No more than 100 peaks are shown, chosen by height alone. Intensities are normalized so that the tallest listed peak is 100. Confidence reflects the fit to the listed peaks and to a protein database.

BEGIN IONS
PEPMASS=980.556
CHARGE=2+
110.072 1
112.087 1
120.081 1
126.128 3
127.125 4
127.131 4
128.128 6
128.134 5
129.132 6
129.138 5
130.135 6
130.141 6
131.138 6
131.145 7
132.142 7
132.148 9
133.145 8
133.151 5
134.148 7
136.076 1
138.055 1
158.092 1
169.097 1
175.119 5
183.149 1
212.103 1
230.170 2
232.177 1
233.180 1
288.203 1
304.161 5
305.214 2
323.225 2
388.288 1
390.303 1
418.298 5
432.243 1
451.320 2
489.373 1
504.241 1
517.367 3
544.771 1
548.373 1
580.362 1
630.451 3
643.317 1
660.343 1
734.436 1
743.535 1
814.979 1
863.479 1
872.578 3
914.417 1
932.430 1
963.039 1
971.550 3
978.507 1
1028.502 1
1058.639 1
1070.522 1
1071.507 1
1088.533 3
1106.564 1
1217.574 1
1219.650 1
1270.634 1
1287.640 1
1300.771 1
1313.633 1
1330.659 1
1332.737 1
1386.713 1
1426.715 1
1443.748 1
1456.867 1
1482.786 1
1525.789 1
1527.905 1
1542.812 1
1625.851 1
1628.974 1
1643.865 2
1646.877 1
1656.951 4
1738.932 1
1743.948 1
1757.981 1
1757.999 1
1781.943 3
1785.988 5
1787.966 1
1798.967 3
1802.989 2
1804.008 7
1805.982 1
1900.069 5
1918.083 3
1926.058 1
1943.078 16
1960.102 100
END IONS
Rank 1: [+304.2071]-LVILEGELERAEER
Estimated confidence: 0.99
Mods: a TMTpro tag on the N-terminus
Chemical formula: C79[13C]7H147N21[15N]2O28
Explained intensity: 79%
Cleavages seen: 11 of 13
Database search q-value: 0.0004
Protein's organism: Python bivittatus
Observed mass: 1959.097 Da
Stretches of unproven order: G6-E7, L8-E9
Marked peaks:
mz,ion
112.087,imm R-NH3
126.128,reporter
127.125,reporter
127.131,reporter
128.128,reporter
128.134,reporter
129.132,reporter
129.138,reporter
130.135,reporter
130.141,reporter
131.138,reporter
131.145,reporter
132.142,reporter
132.148,reporter
133.145,reporter
133.151,reporter
134.148,reporter
158.092,y(1)-NH3
175.119,y(1)
304.161,y(2)
305.214,intact tag
390.303,a(1)
418.298,b(1)
489.373,a(2)
504.241,y(4)
517.367,b(2)
544.771,y(9)(2+)
630.451,b(3)
643.317,y(5)-NH3
660.343,y(5)
743.535,b(4)
872.578,b(5)
971.550,precursor-H2O(2+)
1058.639,b(7)
1070.522,y(9)-H2O
1071.507,y(9)-NH3
1088.533,y(9)
1217.574,y(10)
1300.771,b(9)
1313.633,y(11)-NH3
1330.659,y(11)
1426.715,y(12)-NH3
1443.748,y(12)
1456.867,b(10)
1525.789,y(13)-NH3
1527.905,b(11)
1542.812,y(13)
1656.951,b(12)
1757.999,a(13)
1785.988,b(13)
1960.102,precursor

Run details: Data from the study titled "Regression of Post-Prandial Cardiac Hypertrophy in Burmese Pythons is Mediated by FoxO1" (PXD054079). Species: Python bivittatus. Digestion: trypsin. Spectra were acquired on Q Exactive HF-X. The peak lists were processed by MaxQuant, which moves fragments of known charge to their 1+ m/z.